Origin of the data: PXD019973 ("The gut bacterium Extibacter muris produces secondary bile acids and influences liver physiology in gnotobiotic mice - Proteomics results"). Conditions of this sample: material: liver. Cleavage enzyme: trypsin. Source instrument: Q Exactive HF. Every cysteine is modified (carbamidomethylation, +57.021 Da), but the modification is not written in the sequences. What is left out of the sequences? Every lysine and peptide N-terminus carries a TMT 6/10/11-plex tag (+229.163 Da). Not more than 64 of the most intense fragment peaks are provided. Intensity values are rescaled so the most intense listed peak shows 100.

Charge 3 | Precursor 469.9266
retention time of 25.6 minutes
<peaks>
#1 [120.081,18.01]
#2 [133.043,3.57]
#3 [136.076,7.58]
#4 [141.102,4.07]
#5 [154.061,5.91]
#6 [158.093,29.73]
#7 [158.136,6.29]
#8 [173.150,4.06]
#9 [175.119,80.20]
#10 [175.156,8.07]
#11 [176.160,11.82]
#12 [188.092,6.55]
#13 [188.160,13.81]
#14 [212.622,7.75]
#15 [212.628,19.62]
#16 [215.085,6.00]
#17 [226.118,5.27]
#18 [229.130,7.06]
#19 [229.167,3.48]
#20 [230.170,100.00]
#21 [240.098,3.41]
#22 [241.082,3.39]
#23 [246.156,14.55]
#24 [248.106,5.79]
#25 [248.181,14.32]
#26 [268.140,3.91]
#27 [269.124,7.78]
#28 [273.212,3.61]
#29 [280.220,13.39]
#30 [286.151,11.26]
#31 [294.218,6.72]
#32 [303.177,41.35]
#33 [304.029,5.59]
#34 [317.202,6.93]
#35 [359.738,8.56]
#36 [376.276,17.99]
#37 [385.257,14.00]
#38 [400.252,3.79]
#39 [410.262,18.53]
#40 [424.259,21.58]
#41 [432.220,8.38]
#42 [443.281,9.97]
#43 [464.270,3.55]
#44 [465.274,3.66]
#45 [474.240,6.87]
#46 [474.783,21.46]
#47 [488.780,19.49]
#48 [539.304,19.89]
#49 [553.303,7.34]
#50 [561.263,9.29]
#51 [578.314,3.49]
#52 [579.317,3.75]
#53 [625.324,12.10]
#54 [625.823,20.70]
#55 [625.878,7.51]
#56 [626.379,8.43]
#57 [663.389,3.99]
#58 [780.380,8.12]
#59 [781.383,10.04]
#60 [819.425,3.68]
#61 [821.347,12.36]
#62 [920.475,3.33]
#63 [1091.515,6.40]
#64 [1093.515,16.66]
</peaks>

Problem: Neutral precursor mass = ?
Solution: First m/z − 1.00728, then × 3: 1406.758 Da.

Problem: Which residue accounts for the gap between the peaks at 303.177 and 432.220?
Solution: The observed gap, 129.043, agrees with the residue mass of glutamate (E), 129.043.

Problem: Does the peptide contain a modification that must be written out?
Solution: No reportable modification.

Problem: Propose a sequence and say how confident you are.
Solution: KMEEEQR
Probability: 99%
Other possibilities: none found

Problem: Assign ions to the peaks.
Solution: 158.093 y(1)-NH3; 175.119 y(1); 230.170 tag ion; 286.151 y(2)-NH3; 294.218 b(1) 2+; 303.177 y(2); 359.738 b(2) 2+; 424.259 b(3) 2+; 432.220 y(3); 488.780 b(4) 2+; 553.303 b(5) 2+; 561.263 y(4); 821.347 y(6)

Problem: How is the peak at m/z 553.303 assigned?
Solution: The m/z 553.303 peak is b(5) 2+, meaning the first 5 residues (KMEEE), charge 2+.